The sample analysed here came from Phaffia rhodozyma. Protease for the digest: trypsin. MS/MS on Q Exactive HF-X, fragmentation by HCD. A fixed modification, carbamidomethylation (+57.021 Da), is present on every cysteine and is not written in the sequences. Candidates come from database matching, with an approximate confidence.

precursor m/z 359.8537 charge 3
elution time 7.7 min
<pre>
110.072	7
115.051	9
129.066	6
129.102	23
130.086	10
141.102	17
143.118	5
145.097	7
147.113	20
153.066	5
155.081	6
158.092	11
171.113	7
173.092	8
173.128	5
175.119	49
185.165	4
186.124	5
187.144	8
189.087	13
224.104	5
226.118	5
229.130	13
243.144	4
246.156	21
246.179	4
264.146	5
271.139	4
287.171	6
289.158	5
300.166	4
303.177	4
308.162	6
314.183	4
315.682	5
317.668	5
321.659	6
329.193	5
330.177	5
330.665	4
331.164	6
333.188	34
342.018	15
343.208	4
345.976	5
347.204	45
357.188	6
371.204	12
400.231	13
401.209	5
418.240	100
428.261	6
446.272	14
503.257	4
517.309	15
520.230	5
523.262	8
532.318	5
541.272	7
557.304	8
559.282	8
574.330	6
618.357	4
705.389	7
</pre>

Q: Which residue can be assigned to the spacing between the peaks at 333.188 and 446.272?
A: The step is 113.084; leucine or isoleucine (L/I) has residue mass 113.084 and matches it.

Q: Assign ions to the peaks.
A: 175.119 = y1 | 246.156 = y2 | 333.188 = y3 | 446.272 = y4 | 574.330 = y5 | 357.188 = b2 | 158.092 = y1-NH3 | 229.130 = y2-NH3 | 428.261 = y4-H2O | 557.304 = y5-NH3 | 329.193 = a2

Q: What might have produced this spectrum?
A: K[GG]NM[Oxidation]QLSAR
Posterior probability: 99%
Alternative assignments: none found

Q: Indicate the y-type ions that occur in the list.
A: y1, y2, y3, y4 and y5.